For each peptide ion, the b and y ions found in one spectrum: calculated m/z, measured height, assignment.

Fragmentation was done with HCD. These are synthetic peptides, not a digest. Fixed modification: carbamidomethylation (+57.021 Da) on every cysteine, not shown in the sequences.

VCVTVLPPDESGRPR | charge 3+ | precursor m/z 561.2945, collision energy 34
[175.119,1000] y1
[243.151,18] y4^2
[260.106,260] b2
[272.172,66] y2
[351.188,40] y6^2
[457.228,127] y8^2
[460.222,27] b4
[505.754,593] y9^2
[562.296,212] y10^2
[611.831,88] y11^2
[662.354,262] y12^2
[701.369,40] y6
[711.889,159] y13^2
[913.449,93] y8
[1010.501,181] y9
[1123.585,33] y10

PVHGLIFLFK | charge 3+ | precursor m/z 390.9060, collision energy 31
[147.113,571] y1
[167.597,155] b3^2
[197.128,46] b2
[252.650,126] b5^2
[294.181,696] y2
[334.187,31] b3
[390.755,126] y6^2
[407.265,772] y3
[504.293,1000] b5
[554.334,681] y4
[617.377,152] b6
[667.418,291] y5
[837.523,32] y7

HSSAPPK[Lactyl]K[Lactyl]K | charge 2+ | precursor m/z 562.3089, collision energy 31
[147.113,373] y1
[225.098,986] b2
[312.130,112] b3
[347.229,232] y2
[371.229,13] y5^2
[383.167,310] b4
[389.198,21] b7^2
[406.747,12] y6^2
[480.220,161] b5
[547.345,34] y3
[644.398,166] y4
[741.451,1000] y5
[777.389,139] b7
[812.488,191] y6
[899.520,469] y7
[977.505,22] b8
[986.552,515] y8